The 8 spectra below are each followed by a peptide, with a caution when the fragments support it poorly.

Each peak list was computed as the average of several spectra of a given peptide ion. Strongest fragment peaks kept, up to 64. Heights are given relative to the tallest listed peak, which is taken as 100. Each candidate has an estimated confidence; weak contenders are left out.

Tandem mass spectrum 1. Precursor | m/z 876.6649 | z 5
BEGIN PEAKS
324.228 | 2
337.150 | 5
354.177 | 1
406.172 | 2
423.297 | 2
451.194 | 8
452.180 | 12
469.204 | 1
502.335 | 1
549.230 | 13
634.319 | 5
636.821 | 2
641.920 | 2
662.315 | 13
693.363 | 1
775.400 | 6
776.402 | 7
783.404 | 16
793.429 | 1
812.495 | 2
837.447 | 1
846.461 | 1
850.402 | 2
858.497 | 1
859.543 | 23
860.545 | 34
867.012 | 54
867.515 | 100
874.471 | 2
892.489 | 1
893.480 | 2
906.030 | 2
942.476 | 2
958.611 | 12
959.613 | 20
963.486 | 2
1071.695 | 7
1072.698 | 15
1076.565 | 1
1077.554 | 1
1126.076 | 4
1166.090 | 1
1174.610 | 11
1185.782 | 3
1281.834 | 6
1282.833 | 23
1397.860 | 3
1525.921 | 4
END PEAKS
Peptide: ALDEGQISAIVHLVSSAVAGLPPGNVTLVDQGGHLLTQSNTSGR
Confidence: low
Also possible: none found
Labelled peaks: y8 = 850.402 | y9 = 963.486 | y10 = 1076.565 | y18 2+ = 942.476 | y21 2+ = 1077.554 | y22 2+ = 1126.076 | y23 2+ = 1174.610 | y23 3+ = 783.404 | b17 2+ = 846.461 | y23-NH3 2+ = 1166.090 | b17-H2O 2+ = 837.447

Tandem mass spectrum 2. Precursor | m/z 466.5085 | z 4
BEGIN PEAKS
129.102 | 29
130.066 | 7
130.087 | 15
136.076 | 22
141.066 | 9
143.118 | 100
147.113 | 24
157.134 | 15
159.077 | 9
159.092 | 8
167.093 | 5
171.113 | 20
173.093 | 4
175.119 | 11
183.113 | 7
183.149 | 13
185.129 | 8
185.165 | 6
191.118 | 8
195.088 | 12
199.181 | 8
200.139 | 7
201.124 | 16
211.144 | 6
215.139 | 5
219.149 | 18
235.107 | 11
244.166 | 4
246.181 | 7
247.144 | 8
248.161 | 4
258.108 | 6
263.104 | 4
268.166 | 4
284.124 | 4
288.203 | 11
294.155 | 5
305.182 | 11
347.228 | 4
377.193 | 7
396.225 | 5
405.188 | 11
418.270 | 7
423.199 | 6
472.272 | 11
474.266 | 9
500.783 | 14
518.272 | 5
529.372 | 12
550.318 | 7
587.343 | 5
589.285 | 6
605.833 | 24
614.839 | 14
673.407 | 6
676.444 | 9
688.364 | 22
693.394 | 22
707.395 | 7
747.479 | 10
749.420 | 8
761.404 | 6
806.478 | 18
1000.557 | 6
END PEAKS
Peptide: AIIPVHYAGAPADIDAIR
Confidence: high
Also possible: none found
Chemical formula: C85H135N23O24; Theoretical neutral mass: 1862.0050 Da; Matched intensity: 10%; Species: Escherichia coli; Order not fixed by the main ion series: A1-I2, I3-I14, D15-A16
Labelled peaks: y1 = 175.119 | y2 = 288.203 | y4 = 474.266 | b2 = 185.129 | a2 = 157.134 | immonium Y = 136.076

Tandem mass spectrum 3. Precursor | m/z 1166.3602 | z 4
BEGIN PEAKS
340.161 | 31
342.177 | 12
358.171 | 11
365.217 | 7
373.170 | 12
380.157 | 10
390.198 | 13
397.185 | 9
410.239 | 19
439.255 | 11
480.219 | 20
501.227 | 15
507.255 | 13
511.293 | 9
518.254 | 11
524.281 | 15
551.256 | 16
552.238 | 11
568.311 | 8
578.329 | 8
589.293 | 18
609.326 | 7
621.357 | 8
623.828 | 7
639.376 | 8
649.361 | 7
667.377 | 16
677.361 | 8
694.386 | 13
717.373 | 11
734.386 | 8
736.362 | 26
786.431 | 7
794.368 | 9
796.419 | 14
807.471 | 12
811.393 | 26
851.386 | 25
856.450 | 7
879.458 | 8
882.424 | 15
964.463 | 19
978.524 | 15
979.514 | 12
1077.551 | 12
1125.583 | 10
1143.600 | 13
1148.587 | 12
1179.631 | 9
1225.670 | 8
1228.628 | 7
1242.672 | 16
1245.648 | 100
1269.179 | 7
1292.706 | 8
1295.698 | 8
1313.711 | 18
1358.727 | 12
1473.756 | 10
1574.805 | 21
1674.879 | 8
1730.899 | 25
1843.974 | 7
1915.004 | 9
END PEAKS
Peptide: AAQSPLVETVFVAPGN[Deamidated]AGTALEPALQN[Deamidated]VAIGVTDIPALLDFAQNEK
Confidence: high
Also possible: none found
Chemical formula: C209H333N51O69; Theoretical neutral mass: 4661.4116 Da; Matched intensity: 65%; Species: Escherichia coli; Order not fixed by the main ion series: A1-S4, P5-L6, T9-F11, P14-V28, G31-V32, N44-K46
Labelled peaks: y3 = 390.198 | y4 = 518.254 | y5 = 589.293 | y6 = 736.362 | y7 = 851.386 | y8 = 964.463 | y9 = 1077.551 | y10 = 1148.587 | y11 = 1245.648 | y12 = 1358.727 | y13 = 1473.756 | y14 = 1574.805 | y16 = 1730.899 | y17 = 1843.974 | y18 = 1915.004 | b4 = 358.171 | b6 = 568.311 | b7 = 667.377 | b8 = 796.419 | b11 = 1143.600 | b12 = 1242.672 | b13 = 1313.711 | y3-NH3 = 373.170 | y4-NH3 = 501.227 | y11-NH3 = 1228.628 | b4-H2O = 340.161 | b7-H2O = 649.361 | b9-H2O = 879.458 | b10-H2O = 978.524 | b10-NH3 = 979.514 | b11-H2O = 1125.583 | b13-H2O = 1295.698 | a7 = 639.376 | PALQ internal = 410.239 | PLVE internal = 439.255

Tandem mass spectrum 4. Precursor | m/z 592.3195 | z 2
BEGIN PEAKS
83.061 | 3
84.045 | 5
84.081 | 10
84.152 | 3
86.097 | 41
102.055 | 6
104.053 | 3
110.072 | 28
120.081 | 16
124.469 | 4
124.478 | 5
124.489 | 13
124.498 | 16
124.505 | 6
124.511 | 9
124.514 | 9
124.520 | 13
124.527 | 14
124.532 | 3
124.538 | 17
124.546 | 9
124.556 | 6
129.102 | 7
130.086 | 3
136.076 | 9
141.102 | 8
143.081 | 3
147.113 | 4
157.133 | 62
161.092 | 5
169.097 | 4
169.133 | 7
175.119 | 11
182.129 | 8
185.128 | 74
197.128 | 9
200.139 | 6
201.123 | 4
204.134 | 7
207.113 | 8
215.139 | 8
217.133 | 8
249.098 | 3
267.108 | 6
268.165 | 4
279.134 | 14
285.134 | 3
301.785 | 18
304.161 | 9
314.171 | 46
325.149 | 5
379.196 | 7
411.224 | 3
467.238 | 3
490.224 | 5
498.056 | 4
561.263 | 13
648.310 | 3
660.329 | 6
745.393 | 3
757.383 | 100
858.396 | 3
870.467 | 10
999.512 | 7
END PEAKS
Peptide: ALELPVAGEER
Confidence: very high
Also possible: none found
Chemical formula: C51H86N14O18; Theoretical neutral mass: 1182.6245 Da; Matched intensity: 55%; Species: Escherichia coli; Order not fixed by the main ion series: A1-L2, G8-E9
Labelled peaks: y1 = 175.119 | y2 = 304.161 | y4 = 490.224 | y5 = 561.263 | y6 = 660.329 | y7 = 757.383 | y7 2+ = 379.196 | y8 = 870.467 | y9 = 999.512 | b2 = 185.128 | b3 = 314.171 | a2 = 157.133 | PV-CO internal = 169.133 | PV internal = 197.128 | PVA internal = 268.165 | immonium E-H2O = 84.045 | immonium L/I = 86.097 | immonium E = 102.055

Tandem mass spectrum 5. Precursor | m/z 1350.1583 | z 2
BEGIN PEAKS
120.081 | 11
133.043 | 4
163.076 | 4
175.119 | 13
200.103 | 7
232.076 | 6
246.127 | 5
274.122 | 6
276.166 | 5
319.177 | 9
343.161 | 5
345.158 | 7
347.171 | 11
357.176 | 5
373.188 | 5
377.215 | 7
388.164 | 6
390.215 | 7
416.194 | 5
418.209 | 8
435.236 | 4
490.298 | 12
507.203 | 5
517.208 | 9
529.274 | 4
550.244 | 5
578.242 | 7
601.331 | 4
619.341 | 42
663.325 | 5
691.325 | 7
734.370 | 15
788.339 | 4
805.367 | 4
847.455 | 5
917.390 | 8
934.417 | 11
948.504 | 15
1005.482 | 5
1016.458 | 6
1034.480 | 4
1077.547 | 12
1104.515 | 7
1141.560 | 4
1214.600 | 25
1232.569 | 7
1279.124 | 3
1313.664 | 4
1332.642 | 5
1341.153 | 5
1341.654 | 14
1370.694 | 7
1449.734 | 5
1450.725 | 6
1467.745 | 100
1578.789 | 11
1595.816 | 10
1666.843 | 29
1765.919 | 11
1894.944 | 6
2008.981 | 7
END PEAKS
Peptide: AAGFAC[Carbamidomethyl]LNEVAQPGVHETLDELTTR
Confidence: very high
Also possible: none found
Chemical formula: C115H183N33O40S; Theoretical neutral mass: 2698.3021 Da; Matched intensity: 93%; Species: Escherichia coli; Order not fixed by the main ion series: none
Labelled peaks: y1 = 175.119 | y2 = 276.166 | y3 = 377.215 | y4 = 490.298 | y5 = 619.341 | y6 = 734.370 | y7 = 847.455 | y8 = 948.504 | y9 = 1077.547 | y10 = 1214.600 | y11 = 1313.664 | y12 = 1370.694 | y13 = 1467.745 | y14 = 1595.816 | y15 = 1666.843 | y16 = 1765.919 | y17 = 1894.944 | y18 = 2008.981 | y20 2+ = 1141.560 | y23 2+ = 1279.124 | b3 = 200.103 | b4 = 347.171 | b5 = 418.209 | b6 = 578.242 | b7 = 691.325 | b8 = 805.367 | b9 = 934.417 | b11 = 1104.515 | b12 = 1232.569 | y5-H2O = 601.331 | y13-H2O = 1449.734 | y13-NH3 = 1450.725 | y14-NH3 = 1578.789 | b8-NH3 = 788.339 | b9-NH3 = 917.390 | b10-NH3 = 1016.458 | a4 = 319.177 | a5 = 390.215 | a6 = 550.244 | a7 = 663.325 | prec-H2O 2+ = 1341.153 | prec-NH3 2+ = 1341.654 | AC[Carbamidomethyl] internal = 232.076 | C[Carbamidomethyl]L-CO internal = 246.127 | C[Carbamidomethyl]L internal = 274.122 | NEV internal = 343.161 | AC[Carbamidomethyl]L internal = 345.158 | LNE internal = 357.176 | C[Carbamidomethyl]LN internal = 388.164 | C[Carbamidomethyl]LNE internal = 517.208 | immonium F = 120.081 | immonium C(cam) = 133.043

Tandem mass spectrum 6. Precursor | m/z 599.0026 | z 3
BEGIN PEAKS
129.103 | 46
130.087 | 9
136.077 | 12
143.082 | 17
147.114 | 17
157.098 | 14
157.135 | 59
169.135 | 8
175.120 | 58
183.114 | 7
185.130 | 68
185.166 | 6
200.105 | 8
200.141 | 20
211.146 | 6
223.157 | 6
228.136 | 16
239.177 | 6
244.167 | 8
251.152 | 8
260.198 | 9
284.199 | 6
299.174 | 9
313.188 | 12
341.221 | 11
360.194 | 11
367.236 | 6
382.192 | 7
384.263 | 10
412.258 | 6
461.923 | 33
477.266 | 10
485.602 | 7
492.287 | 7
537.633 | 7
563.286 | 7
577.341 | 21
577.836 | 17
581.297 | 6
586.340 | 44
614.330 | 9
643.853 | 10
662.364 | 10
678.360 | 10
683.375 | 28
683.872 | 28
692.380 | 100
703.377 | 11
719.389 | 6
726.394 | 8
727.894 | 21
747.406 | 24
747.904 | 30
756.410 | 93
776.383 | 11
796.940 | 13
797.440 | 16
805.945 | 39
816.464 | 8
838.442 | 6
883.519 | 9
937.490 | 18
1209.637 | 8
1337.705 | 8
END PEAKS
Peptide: ALVGAPDGSQIIRGERR
Confidence: high
Also possible: none found
Chemical formula: C75H131N27O24; Theoretical neutral mass: 1793.9860 Da; Matched intensity: 64%; Species: Escherichia coli; Order not fixed by the main ion series: A1-L2, G8-R16
Labelled peaks: y1 = 175.120 | y10 2+ = 586.340 | y11 2+ = 643.853 | y12 2+ = 692.380 | y13 2+ = 727.894 | y14 2+ = 756.410 | y15 2+ = 805.945 | y15 3+ = 537.633 | b2 = 185.130 | b3 = 284.199 | b4 = 341.221 | b5 = 412.258 | y12-H2O 2+ = 683.375 | y12-NH3 2+ = 683.872 | y13-NH3 2+ = 719.389 | y14-H2O 2+ = 747.406 | y14-NH3 2+ = 747.904 | y15-H2O 2+ = 796.940 | a2 = 157.135 | a5 = 384.263 | VG-CO internal = 129.103 | VG internal = 157.098 | VGA internal = 228.136 | y15-H2O 2+ iso1 = 797.440

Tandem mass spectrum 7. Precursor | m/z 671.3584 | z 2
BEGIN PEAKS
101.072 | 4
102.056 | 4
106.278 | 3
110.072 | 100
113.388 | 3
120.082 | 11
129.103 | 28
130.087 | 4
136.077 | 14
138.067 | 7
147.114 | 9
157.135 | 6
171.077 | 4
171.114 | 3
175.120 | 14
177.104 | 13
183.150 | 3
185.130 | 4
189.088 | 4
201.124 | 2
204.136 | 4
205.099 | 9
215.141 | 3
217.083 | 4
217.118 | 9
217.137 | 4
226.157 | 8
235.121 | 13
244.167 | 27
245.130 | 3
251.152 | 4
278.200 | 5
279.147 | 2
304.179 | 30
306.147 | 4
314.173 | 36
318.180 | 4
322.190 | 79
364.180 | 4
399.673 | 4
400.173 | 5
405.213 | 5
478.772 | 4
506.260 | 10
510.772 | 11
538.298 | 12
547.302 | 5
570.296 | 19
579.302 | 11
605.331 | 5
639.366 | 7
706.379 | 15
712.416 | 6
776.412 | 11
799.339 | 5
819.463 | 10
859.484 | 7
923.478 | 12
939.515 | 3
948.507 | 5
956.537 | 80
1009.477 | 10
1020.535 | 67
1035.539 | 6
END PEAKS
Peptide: ALHPFGGINM[Oxidation]IR
Confidence: high
Also possible: none found
Chemical formula: C60H96N18O15S; Theoretical neutral mass: 1340.7023 Da; Matched intensity: 62%; Order not fixed by the main ion series: A1-L2, G6-I11
Labelled peaks: y1 = 175.120 | y7 = 776.412 | y8 = 923.478 | y9 = 1020.535 | y9 2+ = 510.772 | y10 2+ = 579.302 | b2 = 185.130 | b3 = 322.190 | y7-CH4SO = 712.416 | y8-CH4SO = 859.484 | y9-CH4SO = 956.537 | y9-CH4SO 2+ = 478.772 | y10-CH4SO 2+ = 547.302 | b3-H2O = 304.179 | a2 = 157.135 | prec-CH4SO 2+ = 639.366 | GI internal = 171.114 | FG-CO internal = 177.104 | FG internal = 205.099 | PF-CO internal = 217.137 | HP internal = 235.121 | PF internal = 245.130 | LH internal = 251.152 | immonium H = 110.072 | immonium F = 120.082

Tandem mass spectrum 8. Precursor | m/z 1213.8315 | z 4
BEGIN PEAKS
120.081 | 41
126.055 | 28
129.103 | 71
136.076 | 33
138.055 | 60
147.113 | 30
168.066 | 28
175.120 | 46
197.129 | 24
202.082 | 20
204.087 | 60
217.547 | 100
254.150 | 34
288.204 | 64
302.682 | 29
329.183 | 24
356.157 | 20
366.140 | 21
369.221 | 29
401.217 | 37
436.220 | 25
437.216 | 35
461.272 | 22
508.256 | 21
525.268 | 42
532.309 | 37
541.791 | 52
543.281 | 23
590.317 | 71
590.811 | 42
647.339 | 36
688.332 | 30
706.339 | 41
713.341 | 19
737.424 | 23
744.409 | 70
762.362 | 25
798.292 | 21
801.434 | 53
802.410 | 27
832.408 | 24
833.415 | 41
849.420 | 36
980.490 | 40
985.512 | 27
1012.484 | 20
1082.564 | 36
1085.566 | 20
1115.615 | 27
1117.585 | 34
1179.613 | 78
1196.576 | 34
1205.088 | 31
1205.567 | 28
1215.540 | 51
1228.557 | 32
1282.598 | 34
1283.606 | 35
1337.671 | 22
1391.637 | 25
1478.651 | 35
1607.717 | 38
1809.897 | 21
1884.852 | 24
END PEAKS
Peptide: AIDINADPNLTGAAPLTGILN[Deamidated]GQQSDTQNM[Oxidation]SGFDNTPPPSPPVVM[Oxidation]SR
Confidence: low
Also possible: AIDINADPNLTGAAPLTGILNGQQSDTQN[Deamidated]M[Oxidation]SGFDNTPPPSPPVVM[Oxidation]SR [very low]; AIDINADPNLTGAAPLTGILNGQQSDTQNM[Oxidation]SGFDN[Deamidated]TPPPSPPVVM[Oxidation]SR [very low]
Labelled peaks for the first candidate: y1 = 175.120 | y4 = 508.256 | y7 = 801.434 | y7 2+ = 401.217 | y9 = 985.512 | y10 = 1082.564 | y10 2+ = 541.791 | y11 = 1179.613 | y11 2+ = 590.317 | b7 = 713.341 | b14 = 1337.671 | y7-CH4SO = 737.424 | y7-CH4SO 2+ = 369.221 | y8-NH3 2+ = 436.220 | y11-CH4SO = 1115.615 | NLT internal = 329.183 | immonium F = 120.081 | y11 2+ iso1 = 590.811

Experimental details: The sample under study is from Escherichia coli. Fragmentation was carried out by HCD.